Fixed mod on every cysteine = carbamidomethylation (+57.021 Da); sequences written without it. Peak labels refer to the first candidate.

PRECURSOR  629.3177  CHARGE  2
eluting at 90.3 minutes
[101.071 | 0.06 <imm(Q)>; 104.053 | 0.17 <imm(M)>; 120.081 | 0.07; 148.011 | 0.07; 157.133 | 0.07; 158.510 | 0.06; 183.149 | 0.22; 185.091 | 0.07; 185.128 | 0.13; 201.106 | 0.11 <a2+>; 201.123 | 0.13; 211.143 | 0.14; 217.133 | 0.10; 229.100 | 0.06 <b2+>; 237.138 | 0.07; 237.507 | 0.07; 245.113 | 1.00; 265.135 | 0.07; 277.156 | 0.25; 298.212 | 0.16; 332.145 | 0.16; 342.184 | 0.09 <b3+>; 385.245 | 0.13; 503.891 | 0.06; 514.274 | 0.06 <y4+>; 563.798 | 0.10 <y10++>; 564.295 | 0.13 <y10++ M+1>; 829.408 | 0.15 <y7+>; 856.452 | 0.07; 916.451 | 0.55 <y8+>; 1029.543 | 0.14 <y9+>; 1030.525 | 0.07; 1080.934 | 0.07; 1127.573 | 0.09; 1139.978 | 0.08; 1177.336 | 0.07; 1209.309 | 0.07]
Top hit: MPISSDLQNPR [0.99]
Mods: none
Molecular formula: C52H88N16O18S
Precursor mass error: +2.0 ppm
Explained intensity: 31%
Bonds covered: 5 of 10
Residues the ladder does not order: S5-L7, Q8-R11

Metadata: Sample origin: Physcomitrium patens. Recorded for this sample: material: protonema; treatment: low light; mixed genotypes: wild type background (plastid roGFP2 sensor line) and gr1 knockout. Proteolysis was carried out with trypsin. The spectra come from Q Exactive, and fragmentation was by HCD.